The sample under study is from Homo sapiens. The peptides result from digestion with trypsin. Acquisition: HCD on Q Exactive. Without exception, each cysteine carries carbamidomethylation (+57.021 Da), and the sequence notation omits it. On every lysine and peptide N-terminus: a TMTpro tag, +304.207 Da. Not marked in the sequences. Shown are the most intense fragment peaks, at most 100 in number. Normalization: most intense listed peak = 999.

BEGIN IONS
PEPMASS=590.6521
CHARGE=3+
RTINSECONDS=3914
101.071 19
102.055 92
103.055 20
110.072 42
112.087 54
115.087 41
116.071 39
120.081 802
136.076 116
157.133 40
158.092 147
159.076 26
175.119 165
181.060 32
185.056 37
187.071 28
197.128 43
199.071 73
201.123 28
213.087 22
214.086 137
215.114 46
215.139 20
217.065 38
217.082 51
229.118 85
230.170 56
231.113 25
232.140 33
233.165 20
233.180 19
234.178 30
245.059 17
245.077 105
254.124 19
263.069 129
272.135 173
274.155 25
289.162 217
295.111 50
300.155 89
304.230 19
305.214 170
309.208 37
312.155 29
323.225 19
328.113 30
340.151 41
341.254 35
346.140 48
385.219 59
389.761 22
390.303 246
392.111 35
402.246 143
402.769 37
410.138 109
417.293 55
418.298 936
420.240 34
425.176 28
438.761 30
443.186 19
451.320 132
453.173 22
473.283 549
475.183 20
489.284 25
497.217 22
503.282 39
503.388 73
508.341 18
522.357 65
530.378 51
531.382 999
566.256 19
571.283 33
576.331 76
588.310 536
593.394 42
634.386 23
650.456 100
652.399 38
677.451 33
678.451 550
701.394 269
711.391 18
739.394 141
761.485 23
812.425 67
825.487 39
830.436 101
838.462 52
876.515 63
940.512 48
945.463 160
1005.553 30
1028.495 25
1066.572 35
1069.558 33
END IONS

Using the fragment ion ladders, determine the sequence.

The neutral mass of the precursor (m/z 590.6521, 3+) is 1768.934 Da.

y series | from C-terminus | start H2O + H+ (19.018):
y1 175.119: +156.101 = R
y2 232.140: +57.021 = G
y3 289.162: +57.022 = G
y4 402.246: +113.084 = L/I
y5 473.283: +71.037 = A
y6 588.310: +115.027 = D
y7 701.394: +113.084 = L/I
y8 830.436: +129.042 = E
y9 945.463: +115.027 = D
Difference between MH+ and the last y ion: 824.48 = residues not identified by this step

b ions: N-terminus first, starting mass one proton (1.007):
b1 418.298: +417.291 = L/I with the terminal +304.21
b2 531.382: +113.084 = L/I
b3 678.451: +147.069 = F
b4 825.487: +147.036 = M(+15.99)
b5 940.512: +115.025 = D
b6 1069.558: +129.046 = E

The spectrum is assigned to IIFM(ox)DEIDAIGGR, calculated mass 1768.935 Da. These steps cannot tell L from I.

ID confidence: 99%
Peak identities: y1 = 175.119 | y2 = 232.140 | y3 = 289.162 | y4 = 402.246 | y5 = 473.283 | y6 = 588.310 | y7 = 701.394 | y8 = 830.436 | y9 = 945.463 | b1 = 418.298 | b2 = 531.382 | b3 = 678.451 | b4 = 825.487 | b5 = 940.512 | b6 = 1069.558 | y1-NH3 = 158.092 | y2-NH3 = 215.114 | y3-NH3 = 272.135 | y4-NH3 = 385.219 | y6-NH3 = 571.283 | y8-H2O = 812.425 | y10-CH4SO = 1028.495 | b4-CH4SO = 761.485 | b5-CH4SO = 876.515 | b6-CH4SO = 1005.553 | a1 = 390.303 | a2 = 503.388 | a3 = 650.456 | internal-DA-CO = 159.076 | internal-DA = 187.071 | internal-ID-CO = 201.123 | internal-DE-CO = 217.082 | internal-ID = 229.118 | internal-DE = 245.077 | internal-M(ox)D = 263.069 | internal-FM(ox) = 295.111 | internal-IDA = 300.155 | internal-M(ox)DE = 392.111 | internal-FM(ox)D = 410.138 | immonium E = 102.055 | immonium R-NH3 = 112.087 | immonium F = 120.081 | whole tag = 305.214